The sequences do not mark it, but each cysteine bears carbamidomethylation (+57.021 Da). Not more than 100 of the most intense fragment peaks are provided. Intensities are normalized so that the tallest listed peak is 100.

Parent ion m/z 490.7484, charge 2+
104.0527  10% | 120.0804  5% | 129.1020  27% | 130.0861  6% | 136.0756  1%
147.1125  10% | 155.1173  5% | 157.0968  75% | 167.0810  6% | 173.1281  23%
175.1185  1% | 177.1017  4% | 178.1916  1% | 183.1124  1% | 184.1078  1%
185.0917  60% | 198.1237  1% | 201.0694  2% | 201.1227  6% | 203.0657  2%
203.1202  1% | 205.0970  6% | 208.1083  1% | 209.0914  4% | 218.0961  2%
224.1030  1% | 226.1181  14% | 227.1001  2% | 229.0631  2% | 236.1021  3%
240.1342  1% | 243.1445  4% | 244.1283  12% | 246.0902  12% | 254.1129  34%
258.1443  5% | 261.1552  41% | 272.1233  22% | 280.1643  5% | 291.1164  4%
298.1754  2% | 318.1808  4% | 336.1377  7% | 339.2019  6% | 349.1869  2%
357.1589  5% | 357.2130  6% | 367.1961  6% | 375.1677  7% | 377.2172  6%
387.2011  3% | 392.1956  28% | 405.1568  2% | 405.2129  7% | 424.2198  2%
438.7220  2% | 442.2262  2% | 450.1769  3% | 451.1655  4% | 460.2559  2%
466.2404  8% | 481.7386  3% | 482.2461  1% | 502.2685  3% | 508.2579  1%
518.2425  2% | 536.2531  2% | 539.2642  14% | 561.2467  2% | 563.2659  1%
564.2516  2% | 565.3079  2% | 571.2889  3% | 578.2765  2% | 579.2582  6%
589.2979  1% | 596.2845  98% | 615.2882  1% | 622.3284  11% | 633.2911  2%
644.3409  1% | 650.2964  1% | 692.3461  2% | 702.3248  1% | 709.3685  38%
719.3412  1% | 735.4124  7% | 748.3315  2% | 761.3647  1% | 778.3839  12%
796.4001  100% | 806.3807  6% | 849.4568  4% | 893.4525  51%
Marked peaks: 147.1125 [y1]; 261.1552 [y2]; 392.1956 [y3]; 539.2642 [y4]; 596.2845 [y5]; 709.3685 [y6]; 796.4001 [y7]; 893.4525 [y8]; 185.0917 [b2]; 272.1233 [b3]; 442.2262 [b5]; 589.2979 [b6]; 129.1020 [y1-H2O]; 130.0861 [y1-NH3]; 243.1445 [y2-H2O]; 375.1677 [y3-NH3]; 579.2582 [y5-NH3]; 692.3461 [y6-NH3]; 778.3839 [y7-H2O]; 167.0810 [b2-H2O]; 254.1129 [b3-H2O]; 367.1961 [b4-H2O]; 424.2198 [b5-H2O]; 571.2889 [b6-H2O]; 702.3248 [b7-H2O]; 157.0968 [a2]; 244.1283 [a3]; 481.7386 [p-H2O(2+)]; 173.1281 [int SI-CO]; 177.1017 [int GF-CO]; 183.1124 [int SI-H2O]; 201.1227 [int SI]; 205.0970 [int GF]; 218.0961 [int MN-CO]; 240.1342 [int SIG-H2O]; 246.0902 [int MN]; 258.1443 [int SIG]; 280.1643 [int PSI-H2O]; 298.1754 [int PSI]; 318.1808 [int IGF]; 336.1377 [int GFM]; 405.2129 [int SIGF]; 450.1769 [int GFMN]; 502.2685 [int PSIGF]; 104.0527 [immonium M]; 120.0804 [immonium F]
Possible peptides:
#1 SPSIGFMNK (0.99)
Modified residues: none
Order not shown by the fragments: none

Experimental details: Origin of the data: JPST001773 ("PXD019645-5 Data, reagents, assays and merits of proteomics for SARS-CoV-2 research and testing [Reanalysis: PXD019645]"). The peptides result from digestion with trypsin. Spectra from Orbitrap Fusion Lumos.